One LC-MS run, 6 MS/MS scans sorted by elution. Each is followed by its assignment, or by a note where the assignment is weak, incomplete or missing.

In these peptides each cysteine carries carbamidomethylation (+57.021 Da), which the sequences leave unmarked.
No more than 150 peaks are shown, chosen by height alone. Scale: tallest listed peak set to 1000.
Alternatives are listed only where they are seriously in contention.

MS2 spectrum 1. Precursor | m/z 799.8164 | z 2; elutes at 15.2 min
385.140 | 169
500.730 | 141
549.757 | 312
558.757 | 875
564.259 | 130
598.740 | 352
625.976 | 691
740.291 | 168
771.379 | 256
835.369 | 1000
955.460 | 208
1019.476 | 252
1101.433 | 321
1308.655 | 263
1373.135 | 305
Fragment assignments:
  385.140 b4-H2O
  549.757 y10-H3PO4++
  564.259 y4
  598.740 y10++
  771.379 y7-CH4SO
  835.369 y7
Candidate peptides:
* NSNSPPS[Phospho]PSSM[Oxidation]NQR	tentative, 45%
* NSNS[Phospho]PPSPSSM[Oxidation]NQR	speculative, 15%

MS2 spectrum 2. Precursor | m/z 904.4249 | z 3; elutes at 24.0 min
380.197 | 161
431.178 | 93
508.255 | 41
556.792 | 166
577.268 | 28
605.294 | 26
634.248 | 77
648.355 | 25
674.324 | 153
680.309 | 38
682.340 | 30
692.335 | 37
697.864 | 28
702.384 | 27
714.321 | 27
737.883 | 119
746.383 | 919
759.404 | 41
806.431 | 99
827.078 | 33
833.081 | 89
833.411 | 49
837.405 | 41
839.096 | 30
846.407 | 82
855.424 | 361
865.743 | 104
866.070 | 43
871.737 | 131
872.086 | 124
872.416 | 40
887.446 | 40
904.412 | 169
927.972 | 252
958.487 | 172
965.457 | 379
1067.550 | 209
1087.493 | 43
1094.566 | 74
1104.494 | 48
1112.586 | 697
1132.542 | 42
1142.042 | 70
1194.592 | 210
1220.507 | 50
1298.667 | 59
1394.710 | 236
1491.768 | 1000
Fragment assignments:
  431.178 b4
  556.792 y10++
  697.864 y13++
  702.384 y6
  737.883 y14-NH3++
  746.383 y14++
  759.404 y7
  837.405 y16-NH3++
  958.487 y18++
  1094.566 y10-H2O
  1112.586 y10
  1132.542 y21-NH3++
  1220.507 b11
  1394.710 y13
  1491.768 y14
Candidate peptides:
* SSQQPST[Phospho]PQQAPPGQPQQGTFVAHK	tentative, 45%
* SSQQPS[Phospho]TPQQAPPGQPQQGTFVAHK	speculative, 35%
Species: Homo sapiens

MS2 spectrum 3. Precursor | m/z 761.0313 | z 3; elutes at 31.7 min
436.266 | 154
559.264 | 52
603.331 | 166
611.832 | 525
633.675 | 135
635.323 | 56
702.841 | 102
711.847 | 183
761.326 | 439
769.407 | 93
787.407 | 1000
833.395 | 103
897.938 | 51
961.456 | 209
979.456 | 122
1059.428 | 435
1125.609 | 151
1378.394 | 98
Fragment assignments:
  603.331 y5
  611.832 y11++
  635.323 b5
  769.407 y7-H2O
  787.407 y7
  833.395 b7-H3PO4
  961.456 b8-H3PO4
  1059.428 b8
  1125.609 y10
Candidate peptides:
* LQQQHS[Phospho]EQPPLQPSPVMTR	good, 90%
Mass error: -0.1 ppm
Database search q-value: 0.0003
Species: Homo sapiens

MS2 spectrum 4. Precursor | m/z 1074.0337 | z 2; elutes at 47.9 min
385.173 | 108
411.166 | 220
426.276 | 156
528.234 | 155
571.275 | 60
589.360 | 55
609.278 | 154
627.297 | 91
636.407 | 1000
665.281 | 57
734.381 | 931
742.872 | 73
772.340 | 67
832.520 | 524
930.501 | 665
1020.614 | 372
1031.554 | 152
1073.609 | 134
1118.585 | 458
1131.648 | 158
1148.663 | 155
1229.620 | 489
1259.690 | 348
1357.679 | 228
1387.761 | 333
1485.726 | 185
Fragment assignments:
  411.166 y3
  426.276 y4-H3PO4
  528.234 b5-H2O
  627.297 b6-H2O
  636.407 y6-H3PO4
  734.381 y6
  742.872 y13-H2O++
  832.520 y8-H3PO4
  930.501 y8
  1020.614 y10-H3PO4
  1031.554 y9
  1118.585 y10
  1148.663 y11-H3PO4
  1229.620 y11-NH3
  1357.679 y12-NH3
  1485.726 y13-NH3
Candidate peptides:
* ELSESVQQQSTPVPLIS[Phospho]PK	good, 90%
Mass error: -1.4 ppm
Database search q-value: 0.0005
Species: Homo sapiens

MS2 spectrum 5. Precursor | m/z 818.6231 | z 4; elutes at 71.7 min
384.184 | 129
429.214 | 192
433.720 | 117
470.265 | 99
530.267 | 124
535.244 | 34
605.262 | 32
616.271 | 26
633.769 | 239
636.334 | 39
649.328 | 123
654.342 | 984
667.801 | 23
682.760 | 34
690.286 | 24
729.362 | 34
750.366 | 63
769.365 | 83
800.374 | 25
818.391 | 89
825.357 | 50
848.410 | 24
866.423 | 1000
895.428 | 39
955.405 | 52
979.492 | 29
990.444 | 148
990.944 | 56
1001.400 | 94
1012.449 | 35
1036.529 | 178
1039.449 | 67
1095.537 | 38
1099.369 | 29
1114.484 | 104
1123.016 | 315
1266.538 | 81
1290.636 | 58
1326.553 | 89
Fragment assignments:
  429.214 b4
  433.720 y8++
  470.265 y4
  530.267 b5
  636.334 y6-H2O
  654.342 y6
  769.365 y7
  848.410 y8-H2O
  866.423 y8
  979.492 y9
  990.444 y20-H3PO4++
  990.944 y20-H3PO4++ isotope
  1036.529 y10
  1039.449 y20++
  1114.484 y22-H2O++
  1123.016 y23-H3PO4++
  1290.636 y13-H2O
Candidate peptides:
* [Acetyl]-AALMTP[Oxidation]GTGAPPAPGDFS[Phospho]GEGSQGLPDPSPEPK	tentative, 40%
* [Acetyl]-AALM[Oxidation]TPGTGAPPAPGDFSGEGS[Phospho]QGLPDPSPEPK	speculative, 15%
* [Acetyl]-AALMTPGTGAPPAP[Oxidation]GDFS[Phospho]GEGSQGLPDPSPEPK	speculative, 10%
* [Acetyl]-AALM[Oxidation]TPGTGAPPAPGDFS[Phospho]GEGSQGLPDPSPEPK	speculative, 10%

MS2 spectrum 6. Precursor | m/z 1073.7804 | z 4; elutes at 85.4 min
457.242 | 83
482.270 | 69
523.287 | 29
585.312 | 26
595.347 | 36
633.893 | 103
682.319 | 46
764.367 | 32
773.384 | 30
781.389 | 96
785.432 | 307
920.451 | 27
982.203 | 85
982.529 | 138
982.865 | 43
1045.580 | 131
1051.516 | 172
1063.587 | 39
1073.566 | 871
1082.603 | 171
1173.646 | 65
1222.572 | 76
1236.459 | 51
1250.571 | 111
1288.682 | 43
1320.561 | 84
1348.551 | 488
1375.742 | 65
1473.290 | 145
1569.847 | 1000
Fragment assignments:
  585.312 y5
  595.347 internal-PLAEAI
  682.319 internal-PPNPFE
  785.432 y14++
  982.203 y27+++
  982.529 y27+++ isotope
  982.865 y27+++ 2nd isotope
  1082.603 y20++
  1173.646 y10
  1250.571 b11-H3PO4
  1288.682 y11
  1320.561 a11
  1348.551 b11
  1375.742 y25++
  1569.847 y14
Candidate peptides:
* RSDS[Phospho]MTFLGCIPPNPFEVPLAEAIPLADQPHLLQPNAR	speculative, 25%
* RS[Phospho]DSMTFLGCIPPNPFEVPLAEAIPLADQPHLLQPNAR	speculative, 20%
* RSDSMT[Phospho]FLGCIPPNPFEVPLAEAIPLADQPHLLQPNAR	speculative, 15%

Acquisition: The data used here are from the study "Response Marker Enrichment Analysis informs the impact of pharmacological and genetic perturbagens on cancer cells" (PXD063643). The sample is from Homo sapiens. Protein digestion was performed with trypsin. Acquired on Q Exactive.